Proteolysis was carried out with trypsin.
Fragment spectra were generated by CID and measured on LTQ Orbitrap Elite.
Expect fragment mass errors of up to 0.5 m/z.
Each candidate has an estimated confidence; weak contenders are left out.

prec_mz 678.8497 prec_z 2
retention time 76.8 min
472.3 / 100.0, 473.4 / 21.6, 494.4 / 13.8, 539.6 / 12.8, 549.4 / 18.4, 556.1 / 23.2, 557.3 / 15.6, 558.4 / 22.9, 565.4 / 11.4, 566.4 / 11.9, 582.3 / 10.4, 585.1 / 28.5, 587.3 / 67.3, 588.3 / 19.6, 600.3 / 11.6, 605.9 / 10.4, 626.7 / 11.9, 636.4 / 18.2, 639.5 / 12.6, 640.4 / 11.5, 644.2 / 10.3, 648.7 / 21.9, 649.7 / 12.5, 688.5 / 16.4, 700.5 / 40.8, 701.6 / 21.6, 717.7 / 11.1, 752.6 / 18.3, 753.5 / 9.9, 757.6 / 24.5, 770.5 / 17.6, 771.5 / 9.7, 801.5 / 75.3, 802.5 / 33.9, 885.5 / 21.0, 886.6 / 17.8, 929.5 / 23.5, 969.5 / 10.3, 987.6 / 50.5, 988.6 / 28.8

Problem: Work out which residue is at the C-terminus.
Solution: Arginine, symbol R.

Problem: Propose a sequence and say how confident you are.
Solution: AVAQWTLDPAER (0.99)

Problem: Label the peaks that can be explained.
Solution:
  472.3 y4
  801.5 y7
  587.3 y5
  987.6 y8
  700.5 y6
  802.5 y7 iso1
  988.6 y8 iso1
  558.4 y9++
  473.4 y4 iso1
  701.6 y6 iso1
  885.5 b8
  588.3 y5 iso1
  752.6 b7-H2O
  770.5 b7
  494.4 y8++
  969.5 y8-H2O
  771.5 b7 iso1

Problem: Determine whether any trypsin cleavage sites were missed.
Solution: The peptide contains none.

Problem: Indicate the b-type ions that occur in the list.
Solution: b7 and b8.

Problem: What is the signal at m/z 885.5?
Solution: The signal at m/z 885.5 corresponds to b8, namely the first 8 residues (AVAQWTLD), charge 1+.